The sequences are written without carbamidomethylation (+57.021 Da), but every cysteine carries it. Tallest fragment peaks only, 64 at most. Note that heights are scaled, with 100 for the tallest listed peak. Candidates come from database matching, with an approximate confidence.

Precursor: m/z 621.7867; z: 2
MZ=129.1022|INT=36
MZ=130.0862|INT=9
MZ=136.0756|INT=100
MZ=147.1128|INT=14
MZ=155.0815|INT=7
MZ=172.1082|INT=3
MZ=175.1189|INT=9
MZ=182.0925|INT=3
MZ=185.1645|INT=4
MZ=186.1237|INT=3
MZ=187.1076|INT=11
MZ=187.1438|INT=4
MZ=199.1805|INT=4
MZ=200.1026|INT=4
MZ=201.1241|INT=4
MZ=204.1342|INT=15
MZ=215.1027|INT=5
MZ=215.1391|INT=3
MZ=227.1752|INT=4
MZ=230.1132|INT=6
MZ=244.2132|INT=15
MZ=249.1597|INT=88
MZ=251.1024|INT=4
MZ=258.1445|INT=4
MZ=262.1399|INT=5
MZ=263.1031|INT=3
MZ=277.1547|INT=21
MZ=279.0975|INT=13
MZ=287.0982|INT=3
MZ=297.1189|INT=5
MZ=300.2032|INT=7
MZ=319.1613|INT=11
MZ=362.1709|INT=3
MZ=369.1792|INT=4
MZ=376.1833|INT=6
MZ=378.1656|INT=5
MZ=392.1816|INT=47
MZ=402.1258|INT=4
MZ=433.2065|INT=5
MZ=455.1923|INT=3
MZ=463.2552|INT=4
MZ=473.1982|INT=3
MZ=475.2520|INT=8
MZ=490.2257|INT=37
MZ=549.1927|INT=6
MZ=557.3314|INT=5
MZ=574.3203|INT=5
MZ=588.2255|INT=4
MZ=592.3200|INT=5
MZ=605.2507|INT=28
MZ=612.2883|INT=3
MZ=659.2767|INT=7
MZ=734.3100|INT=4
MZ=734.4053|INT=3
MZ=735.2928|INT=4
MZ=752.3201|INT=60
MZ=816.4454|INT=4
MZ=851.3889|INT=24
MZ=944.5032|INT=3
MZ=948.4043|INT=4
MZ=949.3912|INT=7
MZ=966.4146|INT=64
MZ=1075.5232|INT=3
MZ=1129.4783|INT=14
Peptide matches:
1. LYDVFDGNDGK: 99%
Modifications: none | Molecular formula: C55H79N13O20 | Calculated monoisotopic mass: 1241.5564 Da | Cleavages seen: 10 of 10 | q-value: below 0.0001 | Precursor neutral mass: 1241.559 Da | Stretches of unproven order: none
Annotation:
* 147.11 = y1 +K
* 204.13 = y2 +G
* 319.16 = y3 +D
* 433.21 = y4 +N
* 490.23 = y5 +G
* 605.25 = y6 +D
* 752.32 = y7 +F
* 851.39 = y8 +V
* 966.41 = y9 +D
* 1129.48 = y10 +Y
* 277.15 = b2 +LY
* 392.18 = b3 +D
* 129.10 = y1-H2O
* 130.09 = y1-NH3
* 186.12 = y2-H2O
* 187.11 = y2-NH3
* 473.20 = y5-NH3
* 588.23 = y6-NH3
* 734.31 = y7-H2O
* 735.29 = y7-NH3
* 948.40 = y9-H2O
* 949.39 = y9-NH3
* 249.16 = a2
* 215.10 = int(DV)
* 251.10 = int(YD-CO)
* 263.10 = int(FD)
* 279.10 = int(YD)
* 287.10 = int(DGN)
* 362.17 = int(DVF)
* 378.17 = int(YDV)
* 402.13 = int(DGND)
* 136.08 = Imm-Y

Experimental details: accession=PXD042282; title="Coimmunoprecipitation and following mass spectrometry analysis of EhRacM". The sample under study is from Entamoeba histolytica HM-1:IMSS. DSP crosslinking, anti-HA agarose immunoprecipitation, HA-peptide elution; SP3 cleanup, reduction/alkylation, on-bead trypsin digestion; nanoLC C18 reverse-phase, Orbitrap Fusion Lumos DDA with HCD; Mascot/Scaffold search. Protein cleavage by trypsin. Spectra from Orbitrap Fusion Lumos.